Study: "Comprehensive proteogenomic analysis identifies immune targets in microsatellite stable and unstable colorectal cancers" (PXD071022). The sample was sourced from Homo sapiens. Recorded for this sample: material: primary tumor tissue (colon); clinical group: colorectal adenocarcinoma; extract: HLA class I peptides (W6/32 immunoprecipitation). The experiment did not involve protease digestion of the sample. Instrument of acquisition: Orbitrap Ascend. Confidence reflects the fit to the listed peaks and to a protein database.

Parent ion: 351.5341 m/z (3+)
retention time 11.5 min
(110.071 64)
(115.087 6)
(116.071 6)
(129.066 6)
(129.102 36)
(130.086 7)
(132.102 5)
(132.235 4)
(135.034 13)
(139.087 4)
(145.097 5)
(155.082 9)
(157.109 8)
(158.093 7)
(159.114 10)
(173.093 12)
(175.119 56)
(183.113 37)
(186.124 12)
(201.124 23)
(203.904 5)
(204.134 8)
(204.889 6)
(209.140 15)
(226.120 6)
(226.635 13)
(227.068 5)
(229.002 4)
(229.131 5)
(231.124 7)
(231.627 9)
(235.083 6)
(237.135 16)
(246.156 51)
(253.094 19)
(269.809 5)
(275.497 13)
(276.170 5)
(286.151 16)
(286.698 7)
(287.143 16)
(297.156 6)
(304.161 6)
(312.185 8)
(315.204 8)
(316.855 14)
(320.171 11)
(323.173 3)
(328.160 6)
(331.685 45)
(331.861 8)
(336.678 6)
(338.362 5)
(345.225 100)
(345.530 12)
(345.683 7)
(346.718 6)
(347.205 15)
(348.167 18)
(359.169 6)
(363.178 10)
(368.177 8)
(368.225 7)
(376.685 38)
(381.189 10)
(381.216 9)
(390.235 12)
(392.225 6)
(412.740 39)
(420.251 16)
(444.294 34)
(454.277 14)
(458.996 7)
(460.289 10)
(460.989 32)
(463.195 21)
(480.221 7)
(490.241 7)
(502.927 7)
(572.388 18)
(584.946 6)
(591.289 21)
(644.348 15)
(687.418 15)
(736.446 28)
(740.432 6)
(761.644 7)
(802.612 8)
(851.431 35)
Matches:
  EVHDKVVAR	secure
Modified residues: none | Calculated monoisotopic mass: 1051.5774 Da | Share of listed intensity explained: 41% | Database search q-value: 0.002 | Protein match: Serine/threonine-protein kinase/endoribonuclease IRE2 (ERN2, Q76MJ5) | Species: Homo sapiens | Observed mass: 1051.580 Da
Peak annotations: 345.23 = y3; 110.07 = imm. H; 175.12 = y1; 246.16 = y2; 412.74 = y7++; 444.29 = y4; 201.12 = a2; 463.20 = b4-H2O; 591.29 = b5-H2O; 348.17 = b3-H2O; 572.39 = y5; 687.42 = y6; 275.50 = y7+++; 345.53 = prec-H2O+++; 381.19 = int. HDK; 157.11 = y1-H2O; 286.70 = y5++; 158.09 = y1-NH3; 345.68 = b6-H2O++; 229.13 = y2-NH3